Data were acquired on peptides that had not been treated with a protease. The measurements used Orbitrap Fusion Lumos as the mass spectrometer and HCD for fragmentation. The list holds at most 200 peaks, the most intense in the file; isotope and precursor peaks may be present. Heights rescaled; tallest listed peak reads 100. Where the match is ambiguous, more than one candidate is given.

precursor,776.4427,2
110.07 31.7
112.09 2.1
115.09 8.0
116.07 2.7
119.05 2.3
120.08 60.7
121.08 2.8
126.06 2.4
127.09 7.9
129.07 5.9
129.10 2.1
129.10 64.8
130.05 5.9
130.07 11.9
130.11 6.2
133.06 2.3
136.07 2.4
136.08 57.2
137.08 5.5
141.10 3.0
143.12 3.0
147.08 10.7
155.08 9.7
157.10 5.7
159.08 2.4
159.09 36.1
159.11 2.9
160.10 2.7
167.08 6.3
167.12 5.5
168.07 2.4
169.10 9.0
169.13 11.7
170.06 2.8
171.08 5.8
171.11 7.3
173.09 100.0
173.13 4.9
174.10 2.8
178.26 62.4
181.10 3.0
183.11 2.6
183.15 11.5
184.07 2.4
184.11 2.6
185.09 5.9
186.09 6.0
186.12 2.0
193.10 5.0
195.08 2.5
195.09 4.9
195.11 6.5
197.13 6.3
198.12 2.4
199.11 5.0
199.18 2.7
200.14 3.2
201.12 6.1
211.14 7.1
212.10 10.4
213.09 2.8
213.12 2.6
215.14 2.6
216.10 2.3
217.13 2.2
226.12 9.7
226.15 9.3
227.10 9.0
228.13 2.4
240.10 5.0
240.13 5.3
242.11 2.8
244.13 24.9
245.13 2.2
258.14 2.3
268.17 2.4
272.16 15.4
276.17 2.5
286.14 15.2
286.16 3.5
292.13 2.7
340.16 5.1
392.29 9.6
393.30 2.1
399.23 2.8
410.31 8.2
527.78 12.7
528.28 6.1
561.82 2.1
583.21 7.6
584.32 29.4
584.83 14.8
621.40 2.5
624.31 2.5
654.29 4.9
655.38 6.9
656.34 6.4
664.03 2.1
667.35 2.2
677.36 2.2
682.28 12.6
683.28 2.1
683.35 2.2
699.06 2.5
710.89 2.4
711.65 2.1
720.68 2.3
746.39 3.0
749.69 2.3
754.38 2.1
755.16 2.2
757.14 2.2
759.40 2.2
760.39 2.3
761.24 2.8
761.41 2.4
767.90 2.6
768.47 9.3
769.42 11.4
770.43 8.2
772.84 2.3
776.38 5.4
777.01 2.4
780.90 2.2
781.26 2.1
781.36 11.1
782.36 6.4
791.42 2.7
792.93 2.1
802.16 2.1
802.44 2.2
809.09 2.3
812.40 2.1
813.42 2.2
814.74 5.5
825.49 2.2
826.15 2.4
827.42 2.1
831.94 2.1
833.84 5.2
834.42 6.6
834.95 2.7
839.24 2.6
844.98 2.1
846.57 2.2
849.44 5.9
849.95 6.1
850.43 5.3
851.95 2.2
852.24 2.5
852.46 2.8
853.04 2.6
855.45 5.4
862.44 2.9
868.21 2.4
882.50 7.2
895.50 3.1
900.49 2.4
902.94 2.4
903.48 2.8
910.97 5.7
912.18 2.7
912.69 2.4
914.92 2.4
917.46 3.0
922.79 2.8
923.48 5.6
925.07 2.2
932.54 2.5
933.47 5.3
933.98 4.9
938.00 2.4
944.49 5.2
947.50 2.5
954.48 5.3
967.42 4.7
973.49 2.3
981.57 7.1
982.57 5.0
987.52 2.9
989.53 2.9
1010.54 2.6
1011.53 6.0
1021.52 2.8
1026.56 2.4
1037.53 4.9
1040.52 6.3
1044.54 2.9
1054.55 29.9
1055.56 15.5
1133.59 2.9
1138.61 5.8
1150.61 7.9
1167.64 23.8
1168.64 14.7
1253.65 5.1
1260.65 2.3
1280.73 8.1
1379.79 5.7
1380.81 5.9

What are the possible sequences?
DGLIKQIGDNLIVPG [0.99]

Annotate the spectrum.
173.09 y(2), 272.16 y(3), 286.14 b(3), 399.23 b(4), 655.38 b(6), 825.49 b(8), 1054.55 b(10), 527.78 b(10)^2, 1167.64 b(11), 584.32 b(11)^2, 1280.73 b(12), 1379.79 b(13), 155.08 y(2)-18, 923.48 b(9)-17, 1037.53 b(10)-17, 1150.61 b(11)-17, 258.14 a(3), 1026.56 a(10), 174.10 y(2) M+1, 528.28 b(10)^2 M+1, 584.83 b(11)^2 M+1, 1055.56 b(10) M+1, 1168.64 b(11) M+1

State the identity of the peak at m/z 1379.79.
m/z 1379.79 is due to b(13), that is, the first 13 residues (DGLIKQIGDNLIV), charge 1+.

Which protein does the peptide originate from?
Dihydropyrimidinase-related protein 3 (DPYSL3, Q14195), residues 39 to 53.